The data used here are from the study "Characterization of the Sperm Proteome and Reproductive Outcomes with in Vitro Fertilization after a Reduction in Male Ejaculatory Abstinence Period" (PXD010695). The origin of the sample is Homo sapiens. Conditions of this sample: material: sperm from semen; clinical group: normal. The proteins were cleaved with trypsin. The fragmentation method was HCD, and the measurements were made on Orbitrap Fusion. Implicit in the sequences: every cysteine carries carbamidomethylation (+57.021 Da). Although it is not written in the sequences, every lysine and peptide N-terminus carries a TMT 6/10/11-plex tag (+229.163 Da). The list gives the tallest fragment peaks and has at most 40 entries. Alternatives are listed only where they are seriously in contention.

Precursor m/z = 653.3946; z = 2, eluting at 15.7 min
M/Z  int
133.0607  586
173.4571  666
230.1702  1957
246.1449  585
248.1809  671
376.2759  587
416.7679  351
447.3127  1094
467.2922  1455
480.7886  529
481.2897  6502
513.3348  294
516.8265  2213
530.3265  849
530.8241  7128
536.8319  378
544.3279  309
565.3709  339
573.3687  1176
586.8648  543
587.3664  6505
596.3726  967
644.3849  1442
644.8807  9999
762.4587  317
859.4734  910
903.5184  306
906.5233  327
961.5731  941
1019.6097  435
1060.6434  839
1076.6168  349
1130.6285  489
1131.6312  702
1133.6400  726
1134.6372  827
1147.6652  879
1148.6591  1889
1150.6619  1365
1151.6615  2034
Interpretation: unassigned
Measured neutral mass: 1304.775 Da